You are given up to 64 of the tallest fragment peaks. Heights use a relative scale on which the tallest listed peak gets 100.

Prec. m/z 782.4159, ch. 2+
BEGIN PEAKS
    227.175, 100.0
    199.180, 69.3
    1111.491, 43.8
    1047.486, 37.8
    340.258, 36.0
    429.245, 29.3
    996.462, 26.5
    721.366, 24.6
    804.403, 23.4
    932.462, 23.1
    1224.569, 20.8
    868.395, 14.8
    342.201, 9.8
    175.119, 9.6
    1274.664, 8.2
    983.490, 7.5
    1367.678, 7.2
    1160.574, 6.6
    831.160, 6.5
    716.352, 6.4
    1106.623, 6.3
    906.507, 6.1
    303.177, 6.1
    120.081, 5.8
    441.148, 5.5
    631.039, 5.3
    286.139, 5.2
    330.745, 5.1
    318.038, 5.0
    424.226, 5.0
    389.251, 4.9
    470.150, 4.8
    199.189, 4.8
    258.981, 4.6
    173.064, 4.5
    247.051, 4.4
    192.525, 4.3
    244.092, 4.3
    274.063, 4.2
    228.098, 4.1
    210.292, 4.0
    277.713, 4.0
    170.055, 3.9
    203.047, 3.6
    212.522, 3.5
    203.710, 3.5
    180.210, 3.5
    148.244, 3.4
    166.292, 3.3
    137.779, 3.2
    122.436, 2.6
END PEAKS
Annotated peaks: 175.119 y1 +R; 303.177 y2 +Q; 721.366 y6; 868.395 y7 +M(ox); 996.462 y9 +GA; 1111.491 y10 +D; 1224.569 y11 +L; 227.175 b2 +IL; 340.258 b3 +I; 804.403 y7-CH4SO; 932.462 y9-CH4SO; 1047.486 y10-CH4SO; 1160.574 y11-CH4SO; 199.180 a2; 244.092 int DGA; 286.139 int LDG; 342.201 int ILD
Best candidate: ILILDGAM(ox)GTM(ox)IQR - 99%
Mods: oxidation on M8 and oxidation on M11
Chemical formula: C66H118N18O21S2
Mass error: +0.8 ppm
Protein match: Methionine synthase (THSYN_04930, A0A2K8U5P9)
Protein positions: 17-30
Observed mass: 1562.817 Da

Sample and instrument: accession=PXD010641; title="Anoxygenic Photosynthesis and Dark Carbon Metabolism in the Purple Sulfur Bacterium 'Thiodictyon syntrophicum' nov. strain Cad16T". Organism of origin: Candidatus Thiodictyon syntrophicum str. Cad16. Sample details: strain: Cad16T; genome: GCA_002813775.1; material: cells from in situ dialysis bag culture; medium: autotrophic Pfennig's medium II; setting: Lake Cadagno chemocline, in situ. Protease used: trypsin. Setup: Q Exactive, HCD.